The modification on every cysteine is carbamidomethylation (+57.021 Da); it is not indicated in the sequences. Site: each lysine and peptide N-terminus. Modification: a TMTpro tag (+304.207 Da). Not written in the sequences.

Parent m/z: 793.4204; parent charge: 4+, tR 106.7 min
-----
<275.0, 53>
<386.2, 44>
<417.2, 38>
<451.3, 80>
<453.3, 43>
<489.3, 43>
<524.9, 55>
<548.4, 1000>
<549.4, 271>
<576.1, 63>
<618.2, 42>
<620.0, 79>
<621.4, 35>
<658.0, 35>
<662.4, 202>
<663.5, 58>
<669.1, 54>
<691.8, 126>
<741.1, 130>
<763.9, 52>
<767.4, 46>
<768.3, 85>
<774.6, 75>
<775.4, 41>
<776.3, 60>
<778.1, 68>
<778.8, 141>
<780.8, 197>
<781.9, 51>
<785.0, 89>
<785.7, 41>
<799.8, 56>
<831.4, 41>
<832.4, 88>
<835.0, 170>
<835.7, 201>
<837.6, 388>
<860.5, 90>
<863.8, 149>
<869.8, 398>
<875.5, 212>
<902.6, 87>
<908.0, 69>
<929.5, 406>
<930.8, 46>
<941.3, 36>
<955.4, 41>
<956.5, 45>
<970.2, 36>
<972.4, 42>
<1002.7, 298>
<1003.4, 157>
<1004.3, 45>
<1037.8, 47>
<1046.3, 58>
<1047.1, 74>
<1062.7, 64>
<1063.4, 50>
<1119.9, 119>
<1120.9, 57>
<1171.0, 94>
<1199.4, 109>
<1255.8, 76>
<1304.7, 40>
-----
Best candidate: TPGTWNHITDQIGMFSFTGLNPK 99%
Elemental formula: C132[13C]14H222N32[15N]4O40S | Calculated mass: 3169.6516 Da | Matched intensity: 43% | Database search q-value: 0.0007 | Order not fixed by the main ion series: T1-T4, W5-Q11, G13-M14, G19-L20
Interpreted peaks: 451.3 (y1); 548.4 (y2); 662.4 (y3); 832.4 (y5); 658.0 (y9^2); 837.6 (y19^3); 778.8 (b11^2); 835.0 (b12^2); 1002.7 (b15^2); 1046.3 (b16^2); 1119.9 (b17^2); 1062.7 (y7-H2O); 863.8 (b13^2 or y13-H2O^2); 549.4 (y2 iso1); 663.5 (y3 iso1)

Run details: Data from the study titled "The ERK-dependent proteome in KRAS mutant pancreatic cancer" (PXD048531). Organism: Homo sapiens. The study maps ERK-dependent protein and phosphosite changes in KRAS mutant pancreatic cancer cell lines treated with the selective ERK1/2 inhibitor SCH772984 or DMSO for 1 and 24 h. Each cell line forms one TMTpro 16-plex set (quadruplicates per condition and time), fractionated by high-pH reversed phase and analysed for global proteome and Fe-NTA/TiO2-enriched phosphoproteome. Sample details: material: cultured cells; health: pancreatic ductal adenocarcinoma (KRAS mutant); extract: total peptides (global proteome); multiplexed conditions: SCH772984 1 uM vs vehicle (DMSO), 1 h and 24 h; fraction: 8. Enzyme: trypsin. Fragmentation was carried out by CID, with Orbitrap Fusion Lumos as the instrument. The fragment scans are low resolution (about ±0.5 m/z).